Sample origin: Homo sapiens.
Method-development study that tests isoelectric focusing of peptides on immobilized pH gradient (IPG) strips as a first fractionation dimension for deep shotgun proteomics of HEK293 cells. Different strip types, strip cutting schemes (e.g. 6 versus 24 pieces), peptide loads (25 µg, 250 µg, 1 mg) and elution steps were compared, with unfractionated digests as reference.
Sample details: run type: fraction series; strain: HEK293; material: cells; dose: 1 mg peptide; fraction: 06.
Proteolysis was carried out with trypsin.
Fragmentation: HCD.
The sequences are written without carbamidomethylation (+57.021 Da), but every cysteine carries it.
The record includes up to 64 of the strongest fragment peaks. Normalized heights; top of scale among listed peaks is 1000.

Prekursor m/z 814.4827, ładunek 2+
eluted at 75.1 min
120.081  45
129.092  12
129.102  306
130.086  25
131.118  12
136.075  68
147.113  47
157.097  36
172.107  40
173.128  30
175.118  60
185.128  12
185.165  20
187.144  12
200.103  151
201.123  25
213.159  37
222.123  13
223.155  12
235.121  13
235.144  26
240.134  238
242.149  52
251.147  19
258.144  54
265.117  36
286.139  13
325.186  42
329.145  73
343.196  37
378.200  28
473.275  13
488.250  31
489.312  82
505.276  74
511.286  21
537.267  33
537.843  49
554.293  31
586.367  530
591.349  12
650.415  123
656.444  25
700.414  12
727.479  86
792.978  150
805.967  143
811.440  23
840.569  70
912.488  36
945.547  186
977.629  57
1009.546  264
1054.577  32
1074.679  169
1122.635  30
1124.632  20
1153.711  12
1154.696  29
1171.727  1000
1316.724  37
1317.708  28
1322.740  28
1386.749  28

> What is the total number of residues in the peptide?
A total of 15 residues.

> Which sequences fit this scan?
(+43.01)-GVEKPPHLAALILAR 99%

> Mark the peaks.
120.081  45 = ?
129.092  12 = ?
129.102  306 = ?
130.086  25 = ?
131.118  12 = ?
136.075  68 = ?
147.113  47 = ?
157.097  36 = ?
172.107  40 = a2
173.128  30 = ?
175.118  60 = y1
185.128  12 = int LA
185.165  20 = ?
187.144  12 = ?
200.103  151 = b2
201.123  25 = ?
213.159  37 = ?
222.123  13 = ?
223.155  12 = ?
235.121  13 = int PH
235.144  26 = ?
240.134  238 = int EK-18
242.149  52 = ?
251.147  19 = ?
258.144  54 = int EK
265.117  36 = ?
286.139  13 = ?
325.186  42 = ?
329.145  73 = b3
343.196  37 = ?
378.200  28 = ?
473.275  13 = ?
488.250  31 = ?
489.312  82 = y9^2
505.276  74 = ?
511.286  21 = ?
537.267  33 = b5-17
537.843  49 = y10^2
554.293  31 = b5
586.367  530 = y11^2
591.349  12 = ?
650.415  123 = y12^2
656.444  25 = y6
700.414  12 = ?
727.479  86 = y7
792.978  150 = ?
805.967  143 = prec-17^2
811.440  23 = ?
840.569  70 = y8
912.488  36 = ?
945.547  186 = ?
977.629  57 = y9
1009.546  264 = ?
1054.577  32 = ?
1074.679  169 = y10
1122.635  30 = ?
1124.632  20 = ?
1153.711  12 = ?
1154.696  29 = y11-17
1171.727  1000 = y11
1316.724  37 = ?
1317.708  28 = ?
1322.740  28 = ?
1386.749  28 = ?

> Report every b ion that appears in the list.
b2, b3 and b5.